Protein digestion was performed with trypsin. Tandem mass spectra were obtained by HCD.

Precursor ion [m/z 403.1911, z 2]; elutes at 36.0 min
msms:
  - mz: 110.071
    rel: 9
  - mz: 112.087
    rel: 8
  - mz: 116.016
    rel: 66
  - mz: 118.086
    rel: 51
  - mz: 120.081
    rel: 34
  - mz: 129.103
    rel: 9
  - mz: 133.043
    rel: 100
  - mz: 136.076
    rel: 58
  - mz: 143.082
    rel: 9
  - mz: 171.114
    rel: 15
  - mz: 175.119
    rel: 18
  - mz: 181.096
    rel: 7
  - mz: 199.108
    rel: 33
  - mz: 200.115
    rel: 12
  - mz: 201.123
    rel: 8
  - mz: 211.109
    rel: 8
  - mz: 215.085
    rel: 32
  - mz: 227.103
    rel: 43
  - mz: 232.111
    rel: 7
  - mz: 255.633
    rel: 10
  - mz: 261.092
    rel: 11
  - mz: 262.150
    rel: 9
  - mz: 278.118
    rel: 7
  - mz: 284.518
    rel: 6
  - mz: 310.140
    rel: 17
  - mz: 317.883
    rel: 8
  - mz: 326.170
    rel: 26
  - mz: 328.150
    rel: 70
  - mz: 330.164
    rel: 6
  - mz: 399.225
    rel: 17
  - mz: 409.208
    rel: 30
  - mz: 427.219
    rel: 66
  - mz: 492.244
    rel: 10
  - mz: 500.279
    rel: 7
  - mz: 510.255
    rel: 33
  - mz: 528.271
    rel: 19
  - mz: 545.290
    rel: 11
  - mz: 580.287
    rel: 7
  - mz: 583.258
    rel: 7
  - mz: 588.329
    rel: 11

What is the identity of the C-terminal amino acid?
Residue: valine (V).

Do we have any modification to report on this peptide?
Affirmative: carbamidomethylation on C6.

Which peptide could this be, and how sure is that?
TPEVTC(cam)V, 98%

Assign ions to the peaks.
immonium C(cam) = 133.043, b3 = 328.150, b4 = 427.219, y1 = 118.086, b2 = 199.108, b5-H2O = 510.255, b4-H2O = 409.208, int. PEV = 326.170, b5 = 528.271, b3-H2O = 310.140, a4 = 399.225, a2 = 171.114, b2-H2O = 181.096, y2 = 278.118, int. EVT = 330.164

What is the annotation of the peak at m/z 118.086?
Peak at m/z 118.086, assigned y1: the last residue (V), charge 1+.

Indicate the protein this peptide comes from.
Immunoglobulin gamma-1 heavy chain (P0DOX5), residues 258 to 264; the same sequence is also encoded elsewhere (other genes: 4).